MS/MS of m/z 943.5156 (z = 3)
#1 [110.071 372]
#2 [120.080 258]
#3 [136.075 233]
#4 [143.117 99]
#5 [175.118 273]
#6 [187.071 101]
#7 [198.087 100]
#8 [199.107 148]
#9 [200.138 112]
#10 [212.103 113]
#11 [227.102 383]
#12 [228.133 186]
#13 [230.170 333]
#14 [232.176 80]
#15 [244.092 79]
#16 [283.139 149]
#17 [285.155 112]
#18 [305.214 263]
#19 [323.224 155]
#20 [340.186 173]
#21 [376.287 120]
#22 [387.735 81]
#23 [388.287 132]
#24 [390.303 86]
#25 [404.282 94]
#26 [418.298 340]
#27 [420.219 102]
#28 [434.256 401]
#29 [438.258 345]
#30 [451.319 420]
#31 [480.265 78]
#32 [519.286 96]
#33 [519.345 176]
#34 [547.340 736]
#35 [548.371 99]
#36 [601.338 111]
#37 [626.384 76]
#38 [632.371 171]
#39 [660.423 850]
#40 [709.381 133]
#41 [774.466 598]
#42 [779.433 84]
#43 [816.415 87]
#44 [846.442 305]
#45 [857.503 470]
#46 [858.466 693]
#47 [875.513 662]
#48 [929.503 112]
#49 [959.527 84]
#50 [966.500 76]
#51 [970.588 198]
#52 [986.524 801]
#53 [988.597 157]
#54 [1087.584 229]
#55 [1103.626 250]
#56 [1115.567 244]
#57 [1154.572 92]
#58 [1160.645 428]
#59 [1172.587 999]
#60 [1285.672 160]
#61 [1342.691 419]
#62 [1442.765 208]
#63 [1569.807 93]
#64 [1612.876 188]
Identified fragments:
1172.587,y12
660.423,b3
986.524,y10
547.340,b2
858.466,y8
875.513,b5
774.466,b4
857.503,b5-H2O
1160.645,b8
1342.691,y14
434.256,b1
227.102,PE internal
175.118,y1
305.214,intact tag
1103.626,b7
1115.567,y11
970.588,b6-H2O
228.133,IN internal
519.345,a2
340.186,PEI internal
632.371,y6
1285.672,y13
988.597,b6
199.107,PE-CO internal
929.503,y9
200.138,IN-CO internal
285.155,GGLG internal
420.219,y4
187.071,GE internal
519.286,y5
1569.807,y17
1154.572,y12-H2O
244.092,GEG internal
Top candidate: (tmtpro)-EIINTIDGVGGLGIGEGAPEIVTGSR
Conf.: 99%
Alternatives: none close
Modified residues: a TMTpro tag on the N-terminus
Calculated mass: 2827.5252 Da
Mass error: -0.1 ppm
Explained intensity: 67%
Cleavages seen: 20 of 25
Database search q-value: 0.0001
Measured neutral mass: 2827.525 Da
Order taken from the database: G10-L12, P19-E20, T23-S25
Likely co-fragmented peptide: (tmtpro)-FQEHLQLQNLGINPANIGFSTLTM(ox)ESDK(tmtpro) (4+, m/z 943.25): y1 451.319, b3 709.381, b4 846.442, b5 959.527, b6 1087.584, b9 1442.765, b11 1612.876

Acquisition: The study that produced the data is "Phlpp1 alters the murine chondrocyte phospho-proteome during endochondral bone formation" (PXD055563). Source organism: Mus musculus. The sample: material: chondrocytes; extract: total protein (unenriched); fraction: 12. Digestion enzyme: trypsin. Acquisition was done on Orbitrap Fusion Lumos.